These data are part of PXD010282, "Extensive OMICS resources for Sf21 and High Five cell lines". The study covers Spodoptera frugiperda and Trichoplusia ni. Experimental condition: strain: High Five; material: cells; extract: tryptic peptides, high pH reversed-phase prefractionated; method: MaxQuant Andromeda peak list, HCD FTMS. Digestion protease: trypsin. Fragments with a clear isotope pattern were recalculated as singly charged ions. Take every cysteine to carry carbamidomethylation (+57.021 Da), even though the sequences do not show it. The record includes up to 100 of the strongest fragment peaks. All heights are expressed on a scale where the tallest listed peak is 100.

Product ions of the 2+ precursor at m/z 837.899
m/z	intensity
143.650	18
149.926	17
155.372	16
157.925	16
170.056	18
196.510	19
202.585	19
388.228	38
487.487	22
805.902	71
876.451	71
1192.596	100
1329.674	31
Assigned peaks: 388.228: y4+ | 876.451: y8+ | 1192.596: y12+ | 1329.674: y13+ | 805.902: precursor-CH4SO++
ID: TPM[+15.9949]HGSATPIYDVGGR (prob. 90%)
Monoisotopic mass: 1673.7832 Da
Share of listed intensity explained: 68%
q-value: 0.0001
Order not fixed by the main ion series: T1-M3, G5-T8, P9-D12, V13-R16